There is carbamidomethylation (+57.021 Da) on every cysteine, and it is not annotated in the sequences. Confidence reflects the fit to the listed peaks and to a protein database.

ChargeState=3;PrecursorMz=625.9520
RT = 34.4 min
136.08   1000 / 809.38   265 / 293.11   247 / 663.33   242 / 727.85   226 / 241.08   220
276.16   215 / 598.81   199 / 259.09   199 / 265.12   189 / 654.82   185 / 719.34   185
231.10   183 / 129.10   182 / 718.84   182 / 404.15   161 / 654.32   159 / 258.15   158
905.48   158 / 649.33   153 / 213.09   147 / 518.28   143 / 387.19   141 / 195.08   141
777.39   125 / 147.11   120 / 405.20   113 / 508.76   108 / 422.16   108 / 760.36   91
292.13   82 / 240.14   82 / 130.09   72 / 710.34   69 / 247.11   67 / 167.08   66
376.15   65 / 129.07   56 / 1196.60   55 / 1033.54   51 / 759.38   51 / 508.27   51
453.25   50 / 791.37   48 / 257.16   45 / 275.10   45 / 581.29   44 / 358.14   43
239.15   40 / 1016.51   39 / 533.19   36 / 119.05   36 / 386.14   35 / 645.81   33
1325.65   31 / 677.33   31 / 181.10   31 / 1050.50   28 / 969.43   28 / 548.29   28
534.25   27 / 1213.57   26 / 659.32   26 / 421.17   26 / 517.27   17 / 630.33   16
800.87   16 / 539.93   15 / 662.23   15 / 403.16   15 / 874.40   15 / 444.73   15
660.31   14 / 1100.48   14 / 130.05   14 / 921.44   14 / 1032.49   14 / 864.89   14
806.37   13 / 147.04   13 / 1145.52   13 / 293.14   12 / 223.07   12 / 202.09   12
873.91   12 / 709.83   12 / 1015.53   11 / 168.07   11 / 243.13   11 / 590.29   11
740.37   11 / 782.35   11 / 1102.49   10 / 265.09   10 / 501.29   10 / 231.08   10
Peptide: EEYEEYQKQMIEEK
Reliability: 0.99
Could also be: n/a
Molecular formula: C81H122N18O31S
Precursor error: +5.2 ppm
Share of listed intensity explained: 81%
From protein: Complexin-4 (CPLX4, Q7Z7G2)
Organism: Homo sapiens
Observed mass: 1874.834 Da
What each peak is:
mz,ion
147.11,y1
276.16,y2
405.20,y3
518.28,y4
649.33,y5
777.39,y6
905.48,y7
453.25,y7++
1033.54,y8
517.27,y8++
1196.60,y9
598.81,y9++
1325.65,y10
663.33,y10++
727.85,y11++
809.38,y12++
873.91,y13++
259.09,b2
422.16,b3
129.10,y1-H2O
130.09,y1-NH3
258.15,y2-H2O
387.19,y3-H2O
759.38,y6-H2O
760.36,y6-NH3
444.73,y7-NH3++
1015.53,y8-H2O
1016.51,y8-NH3
508.27,y8-H2O++
508.76,y8-NH3++
590.29,y9-NH3++
654.32,y10-H2O++
654.82,y10-NH3++
718.84,y11-H2O++
800.87,y12-NH3++
864.89,y13-H2O++
241.08,b2-H2O
404.15,b3-H2O
533.19,b4-H2O
662.23,b5-H2O
231.10,a2
243.13,int(IE)
257.16,int(QK)
265.12,int(EY-CO)
275.10,int(EY-H2O)
292.13,int(YQ)
293.11,int(EY)
421.17,int(EYQ)
501.29,int(KQMI)
136.08,imm. Y
719.34,y11-H2O++ isotope
874.40,y13++ isotope

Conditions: Species sampled: Homo sapiens. Digestion enzyme: trypsin. Fragment ions were generated by HCD.